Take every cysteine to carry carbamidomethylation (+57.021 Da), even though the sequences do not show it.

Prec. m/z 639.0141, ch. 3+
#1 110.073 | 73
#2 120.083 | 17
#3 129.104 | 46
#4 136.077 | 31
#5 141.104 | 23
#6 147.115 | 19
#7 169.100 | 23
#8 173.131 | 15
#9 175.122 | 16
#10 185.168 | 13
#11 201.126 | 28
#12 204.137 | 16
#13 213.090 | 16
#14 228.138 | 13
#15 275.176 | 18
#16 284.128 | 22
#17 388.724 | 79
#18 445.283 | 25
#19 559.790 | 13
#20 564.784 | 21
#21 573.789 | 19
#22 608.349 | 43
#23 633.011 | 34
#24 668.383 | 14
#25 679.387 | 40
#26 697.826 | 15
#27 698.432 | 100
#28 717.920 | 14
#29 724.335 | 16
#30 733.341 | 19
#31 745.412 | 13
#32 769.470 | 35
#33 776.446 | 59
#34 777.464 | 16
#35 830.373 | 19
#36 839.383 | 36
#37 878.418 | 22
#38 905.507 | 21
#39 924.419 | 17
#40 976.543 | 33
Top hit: EVDHVLQTSHAPEALLR, very likely, 90%
Precursor mass error: +12.8 ppm
Share of listed intensity explained: 35%
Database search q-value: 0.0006
Measured neutral mass: 1914.020 Da
Residues the ladder does not order: E1-H4, L6-H10, P12-L16
Annotation: 175.122 -> y1, 698.432 -> y6, 769.470 -> y7, 668.383 -> y12 2+, 717.920 -> y13 2+, 573.789 -> b10 2+, 976.543 -> y9-NH3, 564.784 -> b10-H2O 2+, 201.126 -> a2, 633.011 -> precursor-H2O 3+, 110.073 -> imm. H

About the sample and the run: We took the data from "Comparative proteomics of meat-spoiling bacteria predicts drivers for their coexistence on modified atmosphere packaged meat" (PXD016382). Recorded for this sample: material: bacterial cells; medium: meat simulation medium; time: exponential growth phase. Cleaved with trypsin. Recorded with HCD fragmentation (instrument: Q Exactive HF-X).